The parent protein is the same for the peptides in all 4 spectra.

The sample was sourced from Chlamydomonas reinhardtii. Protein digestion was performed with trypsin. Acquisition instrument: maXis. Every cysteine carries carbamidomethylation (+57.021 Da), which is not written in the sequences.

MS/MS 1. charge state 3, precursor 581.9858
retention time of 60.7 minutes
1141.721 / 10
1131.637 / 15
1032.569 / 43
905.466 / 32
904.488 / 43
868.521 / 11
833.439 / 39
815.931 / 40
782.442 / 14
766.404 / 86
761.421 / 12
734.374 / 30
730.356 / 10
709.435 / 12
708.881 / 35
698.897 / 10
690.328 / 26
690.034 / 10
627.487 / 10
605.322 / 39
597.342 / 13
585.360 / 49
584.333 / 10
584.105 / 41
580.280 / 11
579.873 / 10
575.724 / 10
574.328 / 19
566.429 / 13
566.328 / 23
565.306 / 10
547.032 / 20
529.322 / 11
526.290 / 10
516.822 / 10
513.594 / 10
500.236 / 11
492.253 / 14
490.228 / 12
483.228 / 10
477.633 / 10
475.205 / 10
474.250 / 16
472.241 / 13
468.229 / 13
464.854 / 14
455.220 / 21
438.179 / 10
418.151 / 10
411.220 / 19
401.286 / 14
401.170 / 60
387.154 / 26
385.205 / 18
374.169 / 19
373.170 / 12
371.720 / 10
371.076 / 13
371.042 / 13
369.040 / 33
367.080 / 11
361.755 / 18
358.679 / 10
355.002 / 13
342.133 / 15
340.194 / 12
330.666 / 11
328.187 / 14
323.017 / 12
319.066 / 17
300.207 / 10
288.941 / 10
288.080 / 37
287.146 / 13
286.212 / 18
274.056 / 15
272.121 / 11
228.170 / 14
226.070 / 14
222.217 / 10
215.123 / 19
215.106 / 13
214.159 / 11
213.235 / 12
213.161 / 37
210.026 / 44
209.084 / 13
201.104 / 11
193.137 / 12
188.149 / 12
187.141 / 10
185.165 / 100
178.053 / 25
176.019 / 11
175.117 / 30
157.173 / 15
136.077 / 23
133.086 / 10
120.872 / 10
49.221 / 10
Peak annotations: y1 at 175.117, y5 at 605.322, y6 at 734.374, y7 at 833.439, y8 at 904.488, y9 at 1032.569, y10 at 1131.637, y10++ at 566.328, y13++ at 708.881, y14++ at 766.404, y15++ at 815.931, b2 at 213.161, b3 at 328.187, b4 at 385.205, b5 at 500.236, y6-H2O++ at 358.679, a2 at 185.165, a5 at 472.241, int. DGD at 288.080, int. VDGD at 387.154, int. DGDL at 401.170
Peptide: LVDGDLVKAVEISTER - high, 99%

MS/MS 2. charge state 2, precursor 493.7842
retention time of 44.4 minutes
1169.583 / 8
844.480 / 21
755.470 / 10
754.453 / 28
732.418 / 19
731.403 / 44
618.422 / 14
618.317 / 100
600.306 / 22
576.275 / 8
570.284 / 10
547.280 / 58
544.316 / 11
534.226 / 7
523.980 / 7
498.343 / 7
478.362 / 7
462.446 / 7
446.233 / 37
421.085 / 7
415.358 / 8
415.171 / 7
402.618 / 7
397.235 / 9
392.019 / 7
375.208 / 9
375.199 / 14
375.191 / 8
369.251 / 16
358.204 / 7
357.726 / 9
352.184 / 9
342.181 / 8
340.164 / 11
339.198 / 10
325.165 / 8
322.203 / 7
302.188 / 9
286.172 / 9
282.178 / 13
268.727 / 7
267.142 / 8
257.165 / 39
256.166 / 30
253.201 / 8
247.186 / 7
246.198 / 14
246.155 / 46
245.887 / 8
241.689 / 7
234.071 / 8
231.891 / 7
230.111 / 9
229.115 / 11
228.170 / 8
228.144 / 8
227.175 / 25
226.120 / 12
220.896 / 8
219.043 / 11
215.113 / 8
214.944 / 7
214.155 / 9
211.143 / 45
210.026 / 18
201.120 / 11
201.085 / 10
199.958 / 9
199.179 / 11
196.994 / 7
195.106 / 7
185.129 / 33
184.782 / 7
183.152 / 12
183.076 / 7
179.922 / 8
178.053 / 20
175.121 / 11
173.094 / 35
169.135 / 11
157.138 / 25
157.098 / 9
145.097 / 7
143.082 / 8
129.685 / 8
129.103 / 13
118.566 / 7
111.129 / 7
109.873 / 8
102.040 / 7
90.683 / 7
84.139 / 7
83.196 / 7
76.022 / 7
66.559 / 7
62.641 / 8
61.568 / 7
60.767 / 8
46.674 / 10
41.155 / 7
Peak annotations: y1 at 175.121, y2 at 246.155, y3 at 375.199, y4 at 446.233, y5 at 547.280, y6 at 618.317, y7 at 731.403, y8 at 844.480, b2 at 143.082, b3 at 256.166, b4 at 369.251, y2-H2O at 228.144, y6-H2O at 600.306, a3 at 228.170
Peptide: AALLATAEAR - high, 99%

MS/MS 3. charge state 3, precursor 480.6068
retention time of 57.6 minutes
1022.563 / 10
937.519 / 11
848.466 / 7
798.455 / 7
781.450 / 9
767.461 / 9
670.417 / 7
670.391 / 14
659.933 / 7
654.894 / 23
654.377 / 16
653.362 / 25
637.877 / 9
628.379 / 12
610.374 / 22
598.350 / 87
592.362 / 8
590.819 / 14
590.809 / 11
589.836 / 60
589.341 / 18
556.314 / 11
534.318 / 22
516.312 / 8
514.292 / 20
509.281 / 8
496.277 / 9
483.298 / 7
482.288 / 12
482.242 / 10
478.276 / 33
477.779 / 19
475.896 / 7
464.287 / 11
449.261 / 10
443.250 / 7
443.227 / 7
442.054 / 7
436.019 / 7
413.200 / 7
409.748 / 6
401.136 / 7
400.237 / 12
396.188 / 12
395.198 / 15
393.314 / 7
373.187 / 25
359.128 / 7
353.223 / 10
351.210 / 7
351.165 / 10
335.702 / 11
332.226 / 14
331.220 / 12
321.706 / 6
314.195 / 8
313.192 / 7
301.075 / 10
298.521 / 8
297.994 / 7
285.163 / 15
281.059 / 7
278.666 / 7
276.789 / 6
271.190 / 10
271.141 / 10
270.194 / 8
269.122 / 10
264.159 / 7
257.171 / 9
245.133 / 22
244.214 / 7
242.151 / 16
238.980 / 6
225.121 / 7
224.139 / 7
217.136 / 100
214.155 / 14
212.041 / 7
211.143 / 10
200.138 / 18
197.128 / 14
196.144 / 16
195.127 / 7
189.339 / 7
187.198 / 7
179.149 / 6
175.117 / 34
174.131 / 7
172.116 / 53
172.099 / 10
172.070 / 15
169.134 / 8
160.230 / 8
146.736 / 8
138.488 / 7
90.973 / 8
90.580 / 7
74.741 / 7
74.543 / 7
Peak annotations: y1 at 175.117, y2 at 331.220, y5 at 670.391, y5++ at 335.702, y7++ at 449.261, y8++ at 477.779, y9++ at 534.318, y10++ at 598.350, y11++ at 654.894, b2 at 245.133, b3 at 373.187, y2-NH3 at 314.195, y4-NH3 at 556.314, y4-NH3++ at 278.666, y5-NH3 at 653.362, y8-NH3 at 937.519, y10-H2O++ at 589.341, y10-NH3++ at 589.836, a2 at 217.136
Peptide: MIQLGNLPLERR - high, 99%

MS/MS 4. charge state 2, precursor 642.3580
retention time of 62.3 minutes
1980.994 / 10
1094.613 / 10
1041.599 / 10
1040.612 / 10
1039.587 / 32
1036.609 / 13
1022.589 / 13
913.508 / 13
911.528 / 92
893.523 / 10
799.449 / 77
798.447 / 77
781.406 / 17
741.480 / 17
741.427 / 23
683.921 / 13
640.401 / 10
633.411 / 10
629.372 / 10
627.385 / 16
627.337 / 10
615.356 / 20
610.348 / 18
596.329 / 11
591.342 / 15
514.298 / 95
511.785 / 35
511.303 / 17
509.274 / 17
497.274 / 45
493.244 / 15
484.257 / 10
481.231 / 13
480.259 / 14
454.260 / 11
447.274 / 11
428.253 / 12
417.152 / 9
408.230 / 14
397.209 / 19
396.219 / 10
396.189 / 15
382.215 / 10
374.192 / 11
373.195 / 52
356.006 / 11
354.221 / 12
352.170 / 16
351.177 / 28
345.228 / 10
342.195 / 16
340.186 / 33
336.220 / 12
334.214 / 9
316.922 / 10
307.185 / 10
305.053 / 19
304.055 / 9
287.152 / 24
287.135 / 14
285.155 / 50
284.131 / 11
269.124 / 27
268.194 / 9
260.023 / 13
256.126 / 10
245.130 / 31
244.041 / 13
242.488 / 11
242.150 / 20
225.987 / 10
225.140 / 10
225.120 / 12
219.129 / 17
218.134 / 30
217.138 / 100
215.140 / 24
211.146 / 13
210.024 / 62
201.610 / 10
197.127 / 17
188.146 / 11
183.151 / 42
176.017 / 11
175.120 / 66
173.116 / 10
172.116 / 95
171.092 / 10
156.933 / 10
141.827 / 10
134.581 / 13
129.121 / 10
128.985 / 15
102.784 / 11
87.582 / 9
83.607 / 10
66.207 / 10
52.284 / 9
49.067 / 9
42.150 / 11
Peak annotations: y1 at 175.120, y4 at 514.298, y5 at 627.385, y6 at 741.427, y7 at 798.447, y8 at 911.528, y9 at 1039.587, b2 at 245.130, b3 at 373.195, y2-NH3 at 287.135, y4-NH3 at 497.274, y5-NH3 at 610.348, y7-NH3 at 781.406, y8-H2O at 893.523, y9-H2O++ at 511.303, y9-NH3++ at 511.785, a2 at 217.138, int. LGN at 285.155, int. PLE at 340.186, y7 isotope at 799.449
Peptide: MIQLGNLPLER - high, 99%

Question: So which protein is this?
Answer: DNA-directed RNA polymerase subunit (CHLRE_12g529600v5, A0A2K3D4R2).